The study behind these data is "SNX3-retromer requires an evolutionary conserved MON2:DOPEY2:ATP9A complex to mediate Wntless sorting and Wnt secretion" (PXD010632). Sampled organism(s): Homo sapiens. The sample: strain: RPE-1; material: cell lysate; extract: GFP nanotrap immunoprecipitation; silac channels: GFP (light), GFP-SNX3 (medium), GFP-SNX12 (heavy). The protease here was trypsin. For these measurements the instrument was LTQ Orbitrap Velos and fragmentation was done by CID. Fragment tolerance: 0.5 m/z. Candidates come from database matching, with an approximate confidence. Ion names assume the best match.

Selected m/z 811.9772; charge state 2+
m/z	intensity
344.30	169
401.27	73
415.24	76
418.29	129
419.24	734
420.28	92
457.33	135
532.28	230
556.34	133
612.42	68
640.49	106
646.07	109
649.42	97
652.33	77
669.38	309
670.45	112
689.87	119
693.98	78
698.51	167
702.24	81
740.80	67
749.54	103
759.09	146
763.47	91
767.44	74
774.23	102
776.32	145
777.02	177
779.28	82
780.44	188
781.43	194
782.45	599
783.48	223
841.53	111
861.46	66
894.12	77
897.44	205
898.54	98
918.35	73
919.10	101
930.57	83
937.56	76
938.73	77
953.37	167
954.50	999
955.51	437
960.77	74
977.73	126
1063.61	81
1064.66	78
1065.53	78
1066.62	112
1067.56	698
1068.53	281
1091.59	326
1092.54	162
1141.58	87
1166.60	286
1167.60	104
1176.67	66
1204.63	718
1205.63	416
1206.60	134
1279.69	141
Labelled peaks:
- 344.30: b3
- 401.27: y3-H2O
- 419.24: y3
- 420.28: y3 isotope
- 457.33: b4
- 532.28: y4
- 556.34: b5
- 640.49: y11++
- 669.38: y5 or b6
- 689.87: y12++
- 782.45: y6
- 783.48: y6 isotope
- 841.53: b8
- 897.44: y7
- 898.54: y7 isotope
- 954.50: y8
- 955.51: y8 isotope
- 1063.61: a10
- 1067.56: y9
- 1068.53: y9 isotope
- 1091.59: b10
- 1092.54: b10 isotope
- 1166.60: y10
- 1167.60: y10 isotope
- 1176.67: a11
- 1204.63: b11
- 1205.63: b11 isotope
- 1279.69: y11
Candidates, best first:
1. MLVLVLGDLHIPHR[+10.0083], probability 0.99
Molecular formula: C68[13C]6H125N17[15N]4O17S
Theoretical neutral mass: 1621.9366 Da
Intensity explained: 68%
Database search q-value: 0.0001
Organism: Homo sapiens
Measured neutral mass: 1621.940 Da
Order not fixed by the main ion series: M1-L2, L9-H10, P12-R14